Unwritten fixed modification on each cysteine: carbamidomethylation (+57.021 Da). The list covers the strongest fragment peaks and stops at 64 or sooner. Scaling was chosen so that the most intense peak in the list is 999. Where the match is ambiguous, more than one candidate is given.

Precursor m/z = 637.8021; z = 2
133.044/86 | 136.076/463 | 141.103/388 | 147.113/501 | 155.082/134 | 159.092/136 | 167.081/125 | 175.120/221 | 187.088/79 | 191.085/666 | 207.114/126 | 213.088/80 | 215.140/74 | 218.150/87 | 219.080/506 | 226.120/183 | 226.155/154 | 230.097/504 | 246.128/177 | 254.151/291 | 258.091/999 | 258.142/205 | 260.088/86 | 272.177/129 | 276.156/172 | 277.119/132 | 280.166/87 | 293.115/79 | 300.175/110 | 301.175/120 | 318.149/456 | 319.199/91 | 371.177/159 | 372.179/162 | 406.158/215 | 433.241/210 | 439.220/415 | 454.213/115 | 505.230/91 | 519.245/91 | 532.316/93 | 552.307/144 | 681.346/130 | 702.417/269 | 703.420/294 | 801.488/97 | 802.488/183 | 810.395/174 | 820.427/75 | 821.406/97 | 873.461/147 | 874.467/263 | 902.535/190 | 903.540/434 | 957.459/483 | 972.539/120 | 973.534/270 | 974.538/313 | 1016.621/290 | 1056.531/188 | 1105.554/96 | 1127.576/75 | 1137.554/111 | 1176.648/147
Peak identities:
147.113,y1+
276.156,y2+
439.220,y3+
552.307,y4+
681.346,y5+
810.395,y6+
957.459,y7+
1056.531,y8+
1127.576,y9+
219.080,b2+
318.149,b3+
258.142,y2-H2O+
155.082,b2-CH4SO+
254.151,b3-CH4SO+
191.085,a2+
372.179,int EEI
505.230,int VFEE
519.245,int FEEI
136.076,immonium Y
Best match: M[Oxidation]AVFEEIYEK (confident)
Elemental formula: C58H87N11O19S; Cleavages seen: 9 of 9; Order not fixed by the main ion series: none

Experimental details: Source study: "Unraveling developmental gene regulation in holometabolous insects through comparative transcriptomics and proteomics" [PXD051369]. The sample was prepared from Bombyx mori. Sample conditions: material: whole animal; time: pupa, day 3 post-pupation; stage: pupa. The protease used was trypsin. Note that the data were acquired on Orbitrap Exploris 480 with HCD fragmentation.